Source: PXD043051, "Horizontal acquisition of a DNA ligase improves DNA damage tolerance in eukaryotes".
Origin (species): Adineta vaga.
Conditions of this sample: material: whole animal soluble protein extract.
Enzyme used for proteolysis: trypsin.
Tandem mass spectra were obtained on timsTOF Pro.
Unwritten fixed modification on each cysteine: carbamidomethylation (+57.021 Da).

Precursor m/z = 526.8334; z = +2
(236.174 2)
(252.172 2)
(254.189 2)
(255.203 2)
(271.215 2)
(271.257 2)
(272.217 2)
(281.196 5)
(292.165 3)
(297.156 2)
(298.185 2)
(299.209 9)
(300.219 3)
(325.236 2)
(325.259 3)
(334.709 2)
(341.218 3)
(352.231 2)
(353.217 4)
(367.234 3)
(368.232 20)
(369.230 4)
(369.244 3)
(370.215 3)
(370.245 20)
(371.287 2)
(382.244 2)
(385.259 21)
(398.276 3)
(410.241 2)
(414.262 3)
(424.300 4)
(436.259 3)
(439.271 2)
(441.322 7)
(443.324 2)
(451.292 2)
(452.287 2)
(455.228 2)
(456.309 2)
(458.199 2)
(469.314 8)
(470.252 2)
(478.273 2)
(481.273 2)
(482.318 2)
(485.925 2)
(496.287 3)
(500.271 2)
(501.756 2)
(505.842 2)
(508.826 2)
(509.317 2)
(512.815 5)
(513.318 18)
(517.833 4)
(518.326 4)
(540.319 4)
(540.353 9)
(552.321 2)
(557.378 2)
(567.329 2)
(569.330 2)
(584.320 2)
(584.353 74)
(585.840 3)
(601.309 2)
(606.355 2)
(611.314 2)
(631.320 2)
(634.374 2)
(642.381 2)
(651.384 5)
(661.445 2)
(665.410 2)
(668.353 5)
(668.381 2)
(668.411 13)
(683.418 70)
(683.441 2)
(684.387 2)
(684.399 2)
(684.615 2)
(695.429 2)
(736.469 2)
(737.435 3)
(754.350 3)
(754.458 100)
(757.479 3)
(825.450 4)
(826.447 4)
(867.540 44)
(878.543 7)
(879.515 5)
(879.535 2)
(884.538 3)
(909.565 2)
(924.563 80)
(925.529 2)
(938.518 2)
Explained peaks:
  385.259 y3
  513.318 y4
  584.353 y5
  683.418 y6
  754.458 y7
  867.540 y8
  924.563 y9
  299.209 b3
  370.245 b4
  469.314 b5
  540.353 b6
  668.411 b7
  334.709 b7^2
  878.543 b9
  368.232 y3-17
  496.287 y4-17
  567.329 y5-17
  737.435 y7-17
  281.196 b3-18
  352.231 b4-18
  353.217 b4-17
  452.287 b5-17
  651.384 b7-17
  271.215 a3
  441.322 a5
  517.833 precursor-18^2
  518.326 precursor-17^2
  297.156 int. AQP
  341.218 int. GLAV
  410.241 int. AQPI
Proposed sequence: KGLAVAQPIR
Probability: 0.99
Modified residues: none
Formula: C47H85N15O12
Theoretical neutral mass: 1051.6502 Da
Precursor mass error: +1.9 ppm
Bonds covered: 8 of 9
From protein: Alpha-2-macroglobulin domain-containing protein (XAT740_LOCUS61500, A0A816H704)
Position in protein: 79-88
Precursor neutral mass: 1051.652 Da
Order not fixed by the main ion series: P8-I9